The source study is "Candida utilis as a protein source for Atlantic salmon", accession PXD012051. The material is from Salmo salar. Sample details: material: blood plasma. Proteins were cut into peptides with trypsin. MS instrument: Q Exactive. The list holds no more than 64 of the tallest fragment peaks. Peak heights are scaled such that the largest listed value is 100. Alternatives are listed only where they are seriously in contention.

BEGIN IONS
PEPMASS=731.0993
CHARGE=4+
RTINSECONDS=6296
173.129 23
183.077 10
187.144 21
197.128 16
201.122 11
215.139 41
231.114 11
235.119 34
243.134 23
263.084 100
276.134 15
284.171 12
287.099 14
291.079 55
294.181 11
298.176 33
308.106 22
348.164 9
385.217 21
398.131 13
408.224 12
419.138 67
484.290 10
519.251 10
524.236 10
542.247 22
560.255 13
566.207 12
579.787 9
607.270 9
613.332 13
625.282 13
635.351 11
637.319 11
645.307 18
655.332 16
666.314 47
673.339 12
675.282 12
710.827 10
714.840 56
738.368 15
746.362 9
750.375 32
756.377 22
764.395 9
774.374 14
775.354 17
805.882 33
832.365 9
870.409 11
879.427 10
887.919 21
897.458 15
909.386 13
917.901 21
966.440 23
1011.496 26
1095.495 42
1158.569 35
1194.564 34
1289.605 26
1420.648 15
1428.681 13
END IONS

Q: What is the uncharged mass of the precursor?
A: In daltons, 2920.368, from (m/z − 1.00728) × 4.

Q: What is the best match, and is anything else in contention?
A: LEDTTITLTVGNDGAMMFNFHEVTHK (confidence 99%)

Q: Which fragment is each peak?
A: 284.171 = y2, 385.217 = y3, 484.290 = y4, 613.332 = y5, 897.458 = y7, 1011.496 = y8, 1158.569 = y9, 579.787 = y9²⁺, 1289.605 = y10, 645.307 = y10²⁺, 1420.648 = y11, 710.827 = y11²⁺, 832.365 = y14²⁺, 917.901 = y16²⁺, 243.134 = b2, 560.255 = b5, 673.339 = b6, 909.386 = y16-NH3²⁺, 542.247 = b5-H2O, 655.332 = b6-H2O, 756.377 = b7-H2O, 215.139 = a2, 287.099 = internal-GND

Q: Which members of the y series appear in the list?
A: y2, y3, y4, y5, y7, y8, y9, y10, y11, y14 and y16.

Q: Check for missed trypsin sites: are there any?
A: There are none.

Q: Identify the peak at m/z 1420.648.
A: The signal at m/z 1420.648 is annotated y11: the last 11 residues (MMFNFHEVTHK), charge 1+.